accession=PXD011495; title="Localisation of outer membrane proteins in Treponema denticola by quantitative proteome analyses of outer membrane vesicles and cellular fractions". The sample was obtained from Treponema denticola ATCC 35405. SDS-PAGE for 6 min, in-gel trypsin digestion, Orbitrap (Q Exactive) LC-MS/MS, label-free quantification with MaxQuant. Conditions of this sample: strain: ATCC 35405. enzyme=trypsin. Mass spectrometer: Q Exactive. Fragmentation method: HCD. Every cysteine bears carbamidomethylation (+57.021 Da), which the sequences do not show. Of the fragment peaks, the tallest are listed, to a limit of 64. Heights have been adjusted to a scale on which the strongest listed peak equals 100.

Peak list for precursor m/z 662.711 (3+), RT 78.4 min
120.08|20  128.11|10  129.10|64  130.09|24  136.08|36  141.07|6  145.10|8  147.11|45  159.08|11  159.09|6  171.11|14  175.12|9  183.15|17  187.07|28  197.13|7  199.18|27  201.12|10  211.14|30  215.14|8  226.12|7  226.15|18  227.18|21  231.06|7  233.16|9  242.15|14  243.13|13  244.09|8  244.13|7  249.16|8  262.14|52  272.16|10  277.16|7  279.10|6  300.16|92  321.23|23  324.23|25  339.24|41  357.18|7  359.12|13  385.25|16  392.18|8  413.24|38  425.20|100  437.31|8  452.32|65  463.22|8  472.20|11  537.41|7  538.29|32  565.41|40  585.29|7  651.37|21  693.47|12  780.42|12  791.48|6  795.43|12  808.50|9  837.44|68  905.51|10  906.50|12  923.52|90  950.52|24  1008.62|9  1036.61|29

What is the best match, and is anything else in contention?
KPIILQDDILGELIYDK, 99%

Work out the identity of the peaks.
| m/z | ion |
|---|---|
| 147.11 | y1 +K |
| 262.14 | y2 +D |
| 425.20 | y3 +Y |
| 538.29 | y4 +I |
| 651.37 | y5 +L |
| 780.42 | y6 +E |
| 837.44 | y7 +G |
| 950.52 | y8 +L |
| 226.15 | b2 +KP |
| 339.24 | b3 +I |
| 452.32 | b4 +I |
| 565.41 | b5 +L |
| 693.47 | b6 +Q |
| 808.50 | b7 +D |
| 923.52 | b8 +D |
| 1036.61 | b9 +I |
| 129.10 | y1-H2O |
| 130.09 | y1-NH3 |
| 244.13 | y2-H2O |
| 321.23 | b3-H2O |
| 905.51 | b8-H2O |
| 906.50 | b8-NH3 |
| 537.41 | a5 |
| 1008.62 | a9 |
| 159.08 | GE-CO internal |
| 171.11 | LG internal |
| 183.15 | PI-CO internal |
| 187.07 | GE internal |
| 199.18 | II-CO internal |
| 211.14 | PI internal |
| 215.14 | EL-CO internal |
| 227.18 | II internal |
| 231.06 | DD internal |
| 242.15 | LQ internal |
| 243.13 | EL internal |
| 244.09 | QD internal |
| 249.16 | IY-CO internal |
| 277.16 | IY internal |
| 279.10 | YD internal |
| 300.16 | LGE internal |
| 324.23 | PII internal |
| 357.18 | LQD internal |
| 359.12 | QDD internal |
| 392.18 | IYD internal |
| 413.24 | ILGE internal |
| 437.31 | PIIL internal |
| 472.20 | LQDD internal |
| 136.08 | Imm-Y |

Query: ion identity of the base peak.
Ion y3 is the peak at m/z 425.20: the last 3 residues (YDK), charge 1+.

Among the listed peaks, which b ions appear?
b2, b3, b4, b5, b6, b7, b8 and b9.